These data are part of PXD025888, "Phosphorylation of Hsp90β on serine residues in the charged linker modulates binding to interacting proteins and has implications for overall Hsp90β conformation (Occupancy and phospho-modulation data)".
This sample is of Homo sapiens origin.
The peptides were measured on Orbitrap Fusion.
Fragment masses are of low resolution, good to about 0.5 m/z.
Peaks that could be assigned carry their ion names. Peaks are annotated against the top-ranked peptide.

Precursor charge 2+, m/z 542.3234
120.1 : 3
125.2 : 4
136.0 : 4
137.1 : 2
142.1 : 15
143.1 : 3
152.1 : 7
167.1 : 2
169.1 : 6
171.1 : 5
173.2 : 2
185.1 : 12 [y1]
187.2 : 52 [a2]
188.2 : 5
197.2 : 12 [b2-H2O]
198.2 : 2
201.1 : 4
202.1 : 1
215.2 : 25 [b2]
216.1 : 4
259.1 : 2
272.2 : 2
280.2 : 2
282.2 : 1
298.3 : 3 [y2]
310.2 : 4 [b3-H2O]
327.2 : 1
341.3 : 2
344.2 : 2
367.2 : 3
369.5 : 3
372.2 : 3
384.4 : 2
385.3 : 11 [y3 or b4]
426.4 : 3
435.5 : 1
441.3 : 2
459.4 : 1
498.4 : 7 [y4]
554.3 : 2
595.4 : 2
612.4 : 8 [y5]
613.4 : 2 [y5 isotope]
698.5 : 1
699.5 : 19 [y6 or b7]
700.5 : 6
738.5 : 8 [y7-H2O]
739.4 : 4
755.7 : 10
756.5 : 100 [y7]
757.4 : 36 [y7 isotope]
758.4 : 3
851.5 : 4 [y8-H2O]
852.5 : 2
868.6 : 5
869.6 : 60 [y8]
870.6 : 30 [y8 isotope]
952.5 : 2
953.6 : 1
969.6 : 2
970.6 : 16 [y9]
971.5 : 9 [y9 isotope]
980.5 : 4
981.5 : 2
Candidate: LTIGSNLSIR[Label:13C(6)15N(4)]
How sure: 0.99
Modifications: a heavy SILAC label on R10
Chemical formula: C40[13C]6H84N10[15N]4O15
Mass error: -0.1 ppm
Protein match: X-ray repair cross-complementing protein 5 (XRCC5, P13010)
Residues: 251-260
Organism: Homo sapiens
Residues whose order the peaks leave open: G4-S5, L7-S8